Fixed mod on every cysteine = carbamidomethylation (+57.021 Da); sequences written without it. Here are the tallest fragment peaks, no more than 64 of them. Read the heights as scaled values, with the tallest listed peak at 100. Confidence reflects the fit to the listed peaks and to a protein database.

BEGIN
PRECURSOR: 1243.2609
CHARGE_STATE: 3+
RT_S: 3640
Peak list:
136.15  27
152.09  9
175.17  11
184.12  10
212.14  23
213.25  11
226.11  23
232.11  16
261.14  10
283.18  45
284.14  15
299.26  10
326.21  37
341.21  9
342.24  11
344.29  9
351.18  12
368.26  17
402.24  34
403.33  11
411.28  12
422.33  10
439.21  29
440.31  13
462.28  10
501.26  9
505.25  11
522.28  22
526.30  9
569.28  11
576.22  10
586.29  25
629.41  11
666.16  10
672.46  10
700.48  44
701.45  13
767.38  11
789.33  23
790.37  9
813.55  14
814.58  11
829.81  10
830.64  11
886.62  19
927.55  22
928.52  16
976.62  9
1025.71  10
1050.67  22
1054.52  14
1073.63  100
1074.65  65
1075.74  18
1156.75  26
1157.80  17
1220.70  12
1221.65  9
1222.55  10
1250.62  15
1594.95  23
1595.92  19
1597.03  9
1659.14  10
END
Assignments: y1 = 175.17; y2 = 232.11; y4 = 402.24; y5 = 501.26; y6 = 629.41; y7 = 700.48; y8 = 813.55; y9 = 976.62; y10 = 1073.63; y11 = 1220.70; b4 = 522.28; y31-H2O²⁺ = 1594.95; b4-NH3 = 505.25; a2 = 283.18; b17²⁺ or y16²⁺ = 886.62; immonium Y = 136.15; y4 isotope = 403.33; y7 isotope = 701.45; y10 isotope = 1074.65; y11 isotope = 1221.65
ID: YFNPVGAHPSGDMGEDPQGIPNNLM[+15.9949]PYIAQVAVGR
Confidence: 90%
Formula: C164H247N45O51S2 | Monoisotopic mass: 3726.7559 Da | Precursor mass error: +1.3 ppm | Explained intensity: 44% | Backbone bonds with an ion: 11 of 34 | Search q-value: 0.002 | Taxon: Escherichia coli | Observed mass: 3726.761 Da

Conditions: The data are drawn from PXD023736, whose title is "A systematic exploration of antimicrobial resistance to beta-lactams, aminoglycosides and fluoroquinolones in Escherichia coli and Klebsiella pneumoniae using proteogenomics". The sample analysed here came from Escherichia coli. The sample: material: cell pellet; medium: Mueller-Hinton II broth; time: overnight culture. The digestion used trypsin. MS/MS on Orbitrap Fusion Lumos, fragmentation by HCD. Fragment m/z values are accurate only to about 0.5.